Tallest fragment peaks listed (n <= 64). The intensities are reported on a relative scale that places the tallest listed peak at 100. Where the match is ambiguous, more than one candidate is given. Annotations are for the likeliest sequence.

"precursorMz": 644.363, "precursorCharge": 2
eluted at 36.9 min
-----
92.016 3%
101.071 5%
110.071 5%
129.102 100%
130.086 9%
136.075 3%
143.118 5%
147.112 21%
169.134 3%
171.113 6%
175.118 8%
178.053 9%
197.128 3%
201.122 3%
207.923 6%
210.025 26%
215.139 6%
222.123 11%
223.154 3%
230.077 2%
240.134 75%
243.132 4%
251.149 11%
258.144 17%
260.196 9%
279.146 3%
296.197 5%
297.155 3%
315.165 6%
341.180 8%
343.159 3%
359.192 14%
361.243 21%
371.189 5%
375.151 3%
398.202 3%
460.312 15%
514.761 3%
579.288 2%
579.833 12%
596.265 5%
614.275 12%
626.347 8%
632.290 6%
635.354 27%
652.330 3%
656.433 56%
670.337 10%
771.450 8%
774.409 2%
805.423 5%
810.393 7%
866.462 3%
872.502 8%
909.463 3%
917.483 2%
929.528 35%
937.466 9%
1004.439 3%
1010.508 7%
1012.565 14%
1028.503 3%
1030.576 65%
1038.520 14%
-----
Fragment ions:
y1+ +K 147.112
y2+ +L 260.196
y3+ +T 361.243
y4+ +V 460.312
y6+ +PV 656.433
y8+ +TD 872.502
y9+ +G 929.528
y10+ +T 1030.576
y11++ +K 579.833
b2+ +EK 258.144
b3+ +T 359.192
b6+ +GTD 632.290
b10++ 514.761
y1-H2O+ 129.102
y1-NH3+ 130.086
y10-H2O+ 1012.565
b2-H2O+ 240.134
b3-H2O+ 341.180
b4-H2O+ 398.202
b6-H2O+ 614.275
b8-H2O+ 810.393
b9-H2O+ 909.463
b10-H2O+ 1010.508
p-H2O++ 635.354
int. PV-CO 169.134
int. PV 197.128
int. VT 201.122
int. TL 215.139
int. PVV 296.197
int. TGTD 375.151
Interpretation: EKTGTDPVVTLK (0.99)
Share of listed intensity explained: 74%
Backbone bonds with an ion: 9 of 11
From protein: Small ribosomal subunit protein uS7 (rpsG, A0A9R0U656)
Location: 52-63
Protein's organism: Amycolatopsis mediterranei
Order not fixed by the main ion series: T5-D6, P7-V8

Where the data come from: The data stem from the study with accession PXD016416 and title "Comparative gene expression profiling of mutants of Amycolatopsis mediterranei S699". Sample from Amycolatopsis mediterranei S699. Sample details: material: cells. Enzymatic digestion was performed using trypsin. MS used: Q Exactive.